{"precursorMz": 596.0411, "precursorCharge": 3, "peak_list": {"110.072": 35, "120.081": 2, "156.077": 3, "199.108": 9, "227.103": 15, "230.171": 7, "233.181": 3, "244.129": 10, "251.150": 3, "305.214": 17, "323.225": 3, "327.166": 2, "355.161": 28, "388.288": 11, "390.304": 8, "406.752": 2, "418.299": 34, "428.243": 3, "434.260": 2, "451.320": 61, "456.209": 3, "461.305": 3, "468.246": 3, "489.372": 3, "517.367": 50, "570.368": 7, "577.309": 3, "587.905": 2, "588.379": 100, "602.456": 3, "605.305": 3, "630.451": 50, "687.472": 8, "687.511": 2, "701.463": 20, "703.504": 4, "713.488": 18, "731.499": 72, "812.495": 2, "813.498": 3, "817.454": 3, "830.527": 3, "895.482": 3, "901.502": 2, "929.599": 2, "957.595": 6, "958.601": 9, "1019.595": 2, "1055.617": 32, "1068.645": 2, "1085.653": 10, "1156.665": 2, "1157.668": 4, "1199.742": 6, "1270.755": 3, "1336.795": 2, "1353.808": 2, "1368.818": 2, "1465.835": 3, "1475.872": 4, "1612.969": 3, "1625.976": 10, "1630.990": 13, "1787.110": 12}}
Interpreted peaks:
H immonium 110.072
int(TP) 199.108
int(PE) 227.103
int(LH) 251.150
whole tag 305.214
int(PEQ) 355.161
a1 390.304
y4-NH3²⁺ 406.752
b1 418.299
y1 451.320
int(TPEQ) 456.209
int(PEQL) 468.246
a2 489.372
b2 517.367
y2-H2O 570.368
y2 588.379
a3 602.456
int(PEQLH) 605.305
b3 630.451
y3 701.463
a4 703.504
b4-H2O 713.488
b4 731.499
y4-NH3 812.495
a6 929.599
b6 957.595
y6 1055.617
b7 1085.653
y7 1156.665
y9 1368.818
Proposed sequence: [TMTpro]-LVLTPEQLHK[TMTpro]
How sure: 99%
Modified residues: a TMTpro tag on the N-terminus and a TMTpro tag on K10
Precursor error: +0.3 ppm
Share of listed intensity explained: 80%
Cleavages seen: 8 of 9
From protein: Dynactin subunit 1 (DCTN1, A0A9F5JBJ0)
Order not shown by the fragments: P5-E6

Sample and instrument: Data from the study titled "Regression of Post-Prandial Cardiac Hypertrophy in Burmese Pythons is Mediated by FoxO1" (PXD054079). Taxon: Python bivittatus. Ventricle lysed in SDS buffer, reduced/alkylated, SP3 digestion with Lys-C/trypsin, TMTpro 16-plex labelling, high-pH reversed-phase fractionation into 12 fractions, nano C18 LC on Q Exactive HF-X, HCD MS2 data-dependent top-15. Recorded for this sample: material: heart ventricle tissue; mixed: pooled feeding timepoints (TMT multiplex). The proteins were cleaved with trypsin. Run on Q Exactive HF-X. The software merged each recognised isotope cluster into one peak at charge 1.